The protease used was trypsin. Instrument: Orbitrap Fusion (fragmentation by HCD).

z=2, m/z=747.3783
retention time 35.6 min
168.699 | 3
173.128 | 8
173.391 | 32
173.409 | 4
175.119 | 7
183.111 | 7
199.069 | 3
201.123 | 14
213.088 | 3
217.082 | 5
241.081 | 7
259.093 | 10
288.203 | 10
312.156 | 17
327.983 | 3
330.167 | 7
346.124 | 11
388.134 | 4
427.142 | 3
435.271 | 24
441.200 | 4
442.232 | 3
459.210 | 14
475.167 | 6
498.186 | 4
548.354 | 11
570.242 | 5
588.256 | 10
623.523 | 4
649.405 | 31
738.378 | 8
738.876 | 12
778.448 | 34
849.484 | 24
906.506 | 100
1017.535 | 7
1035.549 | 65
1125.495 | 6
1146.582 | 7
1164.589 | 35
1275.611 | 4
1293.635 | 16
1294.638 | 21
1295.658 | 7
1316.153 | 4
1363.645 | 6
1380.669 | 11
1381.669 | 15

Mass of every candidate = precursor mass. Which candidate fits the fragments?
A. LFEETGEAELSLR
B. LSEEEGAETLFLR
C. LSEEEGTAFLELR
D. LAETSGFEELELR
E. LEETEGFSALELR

(B)
Matched fragment ions of the b and y series: 3 for A, 16 for B, 12 for C, 3 for D and 3 for E.

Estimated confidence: very strong
Peak labels:
* 906.506 = y8
* 1035.549 = y9
* 1164.589 = y10
* 778.448 = y6
* 649.405 = y5
* 849.484 = y7
* 435.271 = y3
* 1294.638 = y11 isotope
* 312.156 = b3-H2O
* 1293.635 = y11
* 1381.669 = y12 isotope
* 201.123 = b2
* 459.210 = b4
* 738.876 = precursor-H2O^2 isotope
* 548.354 = y4
* 346.124 = internal SEE
* 1380.669 = y12
* 288.203 = y2
* 259.093 = internal EE
* 588.256 = b5
* 738.378 = precursor-H2O^2
* 173.128 = a2
* 175.119 = y1
* 1017.535 = y9-H2O
* 241.081 = internal EE-H2O
* 183.111 = b2-H2O
* 1146.582 = y10-H2O
* 330.167 = b3
* 475.167 = internal SEEE
* 1363.645 = y12-NH3
* 217.082 = internal SE
* 570.242 = b5-H2O
* 388.134 = internal EEE
* 441.200 = b4-H2O